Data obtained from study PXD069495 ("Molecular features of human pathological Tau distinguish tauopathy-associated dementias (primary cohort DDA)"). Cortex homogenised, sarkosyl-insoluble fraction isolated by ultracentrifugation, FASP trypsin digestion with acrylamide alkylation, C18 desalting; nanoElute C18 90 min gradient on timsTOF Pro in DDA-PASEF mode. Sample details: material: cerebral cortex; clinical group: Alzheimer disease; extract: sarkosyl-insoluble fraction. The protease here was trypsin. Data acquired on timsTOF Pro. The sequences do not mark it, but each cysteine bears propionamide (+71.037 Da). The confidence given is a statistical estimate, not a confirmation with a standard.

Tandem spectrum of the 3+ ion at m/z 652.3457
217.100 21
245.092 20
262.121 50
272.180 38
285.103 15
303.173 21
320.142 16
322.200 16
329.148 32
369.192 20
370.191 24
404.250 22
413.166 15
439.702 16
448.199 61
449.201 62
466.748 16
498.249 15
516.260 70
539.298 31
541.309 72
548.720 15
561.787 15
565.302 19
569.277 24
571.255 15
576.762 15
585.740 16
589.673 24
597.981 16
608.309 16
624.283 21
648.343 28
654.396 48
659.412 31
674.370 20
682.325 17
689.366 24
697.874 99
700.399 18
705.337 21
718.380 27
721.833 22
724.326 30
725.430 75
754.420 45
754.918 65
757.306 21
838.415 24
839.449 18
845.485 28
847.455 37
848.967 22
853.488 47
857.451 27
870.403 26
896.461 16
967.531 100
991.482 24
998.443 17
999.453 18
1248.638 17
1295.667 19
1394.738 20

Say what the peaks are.
- b2-NH3+, 245.092
- b2+, 262.121
- VDN internal, 329.148
- y4+, 404.250
- b3+, 448.199
- y5+, 541.309
- y15+++, 565.302
- y12++, 648.343
- y6+, 654.396
- y13-NH3++, 689.366
- y13++, 697.874
- y7+, 725.430
- y14++, 754.420
- y14++ isotope, 754.918
- y15++, 847.455
- y8+, 853.488
- y9+, 967.531
- y12+, 1295.667
- y13+, 1394.738

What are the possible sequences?
FNWIVDNVNQALHSAVK
How sure: firm